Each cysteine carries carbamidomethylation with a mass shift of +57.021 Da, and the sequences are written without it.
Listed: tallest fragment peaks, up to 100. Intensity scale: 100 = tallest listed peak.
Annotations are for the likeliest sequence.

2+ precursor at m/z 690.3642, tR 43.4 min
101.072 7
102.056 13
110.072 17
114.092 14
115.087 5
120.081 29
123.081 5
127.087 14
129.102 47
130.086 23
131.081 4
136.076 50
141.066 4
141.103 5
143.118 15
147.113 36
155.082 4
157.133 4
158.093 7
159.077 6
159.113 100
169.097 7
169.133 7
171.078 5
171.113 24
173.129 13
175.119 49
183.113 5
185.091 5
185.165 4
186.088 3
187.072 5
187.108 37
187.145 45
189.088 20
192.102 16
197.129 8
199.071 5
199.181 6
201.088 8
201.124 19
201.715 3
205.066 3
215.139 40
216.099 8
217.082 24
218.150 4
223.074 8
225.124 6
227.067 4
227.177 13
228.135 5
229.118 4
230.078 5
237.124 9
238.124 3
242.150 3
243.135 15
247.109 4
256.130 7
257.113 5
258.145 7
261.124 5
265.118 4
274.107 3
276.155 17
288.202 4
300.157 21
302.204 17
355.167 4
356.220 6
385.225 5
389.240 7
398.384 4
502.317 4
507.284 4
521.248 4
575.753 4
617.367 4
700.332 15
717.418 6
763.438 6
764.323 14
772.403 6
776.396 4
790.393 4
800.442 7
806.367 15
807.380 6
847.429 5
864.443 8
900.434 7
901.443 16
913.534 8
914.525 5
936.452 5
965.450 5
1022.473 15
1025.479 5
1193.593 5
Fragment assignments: {"y1 +K": 147.113, "y2 +E": 276.155, "y3 +I": 389.240, "y4 +I": 502.317, "y6 +TN": 717.418, "y7 +M[Oxidation]": 864.443, "y10 +SEL": 1193.593, "b2 +SV": 187.108, "y1-H2O": 129.102, "y1-NH3": 130.086, "y2-H2O": 258.145, "y7-NH3": 847.429, "y8-CH4SO": 913.534, "b2-H2O": 169.097, "b3-H2O": 256.130, "a2": 159.113, "internal IIE": 356.220, "E immonium": 102.056}
Top hit: SVSELM[Oxidation]TNIIEK, probable, 90%
Modified residues: oxidation on M6
Theoretical neutral mass: 1378.7014 Da
Precursor error: +9.0 ppm
Share of listed intensity explained: 29%
Cleavages seen: 7 of 11
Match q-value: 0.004
Protein match: Uncharacterized protein (PTTT1_LOCUS12891, A0A8J9S1Z5)
Position in protein: 324-335
Residues the ladder does not order: S1-V2, S3-L5, T7-N8

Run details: The specimen is from Phaeodactylum tricornutum. Experimental condition: strain: Pt1 CCMP2561; material: cells; time: 7 days. Peptides were produced with trypsin as the protease. Note that the data were acquired on Q Exactive HF with HCD fragmentation.